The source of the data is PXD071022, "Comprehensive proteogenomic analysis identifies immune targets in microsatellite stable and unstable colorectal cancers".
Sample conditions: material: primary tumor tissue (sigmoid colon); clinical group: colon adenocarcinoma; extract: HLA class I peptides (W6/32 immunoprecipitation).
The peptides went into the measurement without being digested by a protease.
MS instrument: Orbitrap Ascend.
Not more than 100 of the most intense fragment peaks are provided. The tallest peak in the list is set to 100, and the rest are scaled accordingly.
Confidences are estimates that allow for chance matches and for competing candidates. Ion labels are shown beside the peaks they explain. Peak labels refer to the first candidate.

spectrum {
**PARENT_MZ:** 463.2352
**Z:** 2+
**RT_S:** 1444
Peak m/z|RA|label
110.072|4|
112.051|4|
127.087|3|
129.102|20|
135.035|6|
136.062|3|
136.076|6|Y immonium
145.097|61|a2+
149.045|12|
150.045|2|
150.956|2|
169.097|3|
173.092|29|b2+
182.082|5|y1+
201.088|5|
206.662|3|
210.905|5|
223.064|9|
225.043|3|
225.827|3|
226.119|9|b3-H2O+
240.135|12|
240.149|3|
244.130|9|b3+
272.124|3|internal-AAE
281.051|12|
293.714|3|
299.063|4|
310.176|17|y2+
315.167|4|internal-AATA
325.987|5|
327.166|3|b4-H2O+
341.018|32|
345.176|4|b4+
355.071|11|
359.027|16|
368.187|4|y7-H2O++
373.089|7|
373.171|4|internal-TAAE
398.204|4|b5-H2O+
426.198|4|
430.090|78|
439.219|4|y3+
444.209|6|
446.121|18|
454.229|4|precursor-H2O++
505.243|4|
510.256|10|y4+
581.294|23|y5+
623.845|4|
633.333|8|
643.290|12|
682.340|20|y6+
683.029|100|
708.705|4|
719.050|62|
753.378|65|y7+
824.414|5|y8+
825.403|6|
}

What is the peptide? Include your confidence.
TAATAAEKY
Est. probability: 99%

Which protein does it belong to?
Methyl-CpG-binding protein 2 (MECP2, P51608), residues 442 to 450.

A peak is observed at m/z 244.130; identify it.
m/z 244.130 is b3+: the first 3 residues (TAA), charge 1+.

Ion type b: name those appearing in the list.
b2, b3 and b4.